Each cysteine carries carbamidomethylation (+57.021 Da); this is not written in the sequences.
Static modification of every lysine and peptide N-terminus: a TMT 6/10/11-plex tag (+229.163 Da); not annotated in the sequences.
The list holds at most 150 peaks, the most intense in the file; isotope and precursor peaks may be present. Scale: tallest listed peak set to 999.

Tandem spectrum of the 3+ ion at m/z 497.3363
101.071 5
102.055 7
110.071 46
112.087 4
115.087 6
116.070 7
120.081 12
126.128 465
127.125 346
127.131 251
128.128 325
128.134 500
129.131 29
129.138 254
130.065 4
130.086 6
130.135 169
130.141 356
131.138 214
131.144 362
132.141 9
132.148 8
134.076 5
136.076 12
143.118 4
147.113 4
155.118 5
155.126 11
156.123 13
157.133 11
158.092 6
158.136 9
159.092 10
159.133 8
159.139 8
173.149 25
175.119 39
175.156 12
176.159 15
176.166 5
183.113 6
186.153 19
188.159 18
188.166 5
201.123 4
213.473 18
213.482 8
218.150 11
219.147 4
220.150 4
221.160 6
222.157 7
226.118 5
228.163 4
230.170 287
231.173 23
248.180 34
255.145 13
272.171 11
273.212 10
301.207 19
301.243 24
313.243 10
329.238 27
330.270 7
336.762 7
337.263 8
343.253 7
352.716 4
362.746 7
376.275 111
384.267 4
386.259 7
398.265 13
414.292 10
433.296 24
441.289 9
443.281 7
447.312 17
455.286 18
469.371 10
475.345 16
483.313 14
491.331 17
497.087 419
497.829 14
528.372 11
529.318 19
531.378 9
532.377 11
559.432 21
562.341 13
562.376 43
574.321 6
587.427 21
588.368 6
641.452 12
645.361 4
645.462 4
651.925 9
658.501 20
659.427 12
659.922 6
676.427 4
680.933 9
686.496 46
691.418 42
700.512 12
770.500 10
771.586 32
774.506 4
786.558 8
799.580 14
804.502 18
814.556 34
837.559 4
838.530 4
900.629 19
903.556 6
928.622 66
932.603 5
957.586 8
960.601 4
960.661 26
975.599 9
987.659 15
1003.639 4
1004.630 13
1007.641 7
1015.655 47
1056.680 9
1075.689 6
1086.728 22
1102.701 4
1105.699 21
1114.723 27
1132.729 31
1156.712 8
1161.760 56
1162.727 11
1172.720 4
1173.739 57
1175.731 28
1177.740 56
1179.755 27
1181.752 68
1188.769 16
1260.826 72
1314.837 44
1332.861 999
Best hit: VKIESVK
How sure: very strong
Lower-ranked matches: none
Modifications: only the fixed ones
Elemental formula: C60[13C]12H127N12[15N]3O17
Monoisotopic mass: 1488.9848 Da
Precursor mass error: +1.5 ppm
Bond coverage: 6 of 6
Organism: Homo sapiens
Order not fixed by the main ion series: none
Assigned peaks:
imm(E)	102.06
reporter ion	126.13
reporter ion	127.13
reporter ion	127.13
reporter ion	128.13
reporter ion	128.13
reporter ion	129.13
reporter ion	129.14
reporter ion	130.14
reporter ion	130.14
reporter ion	131.14
reporter ion	131.14
reporter ion 13C	132.14
reporter ion 13C	132.15
whole tag	230.17
whole tag 13C	231.17
a1	301.24
b1	329.24
y1	376.28
y2	475.35
precursor-H2O(3+)	491.33
y3	562.38
a2	658.50
b2	686.50
y4	691.42
a3	771.59
b3	799.58
y5	804.50
a4	900.63
b4	928.62
a5	987.66
b5	1015.66
a6	1086.73
b6	1114.72
y6	1161.76

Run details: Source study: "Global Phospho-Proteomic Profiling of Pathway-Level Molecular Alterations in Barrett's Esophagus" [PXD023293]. Species of origin: Homo sapiens. Recorded for this sample: material: esophageal biopsy; multiplexed: Barrett's esophagus, paired adjacent normal and non-Barrett's control biopsies. The proteins underwent trypsin digestion. Measurements were performed with Q Exactive HF-X as the instrument. Multiply charged fragments may be listed at their singly charged m/z, since the data were charge-deconvoluted.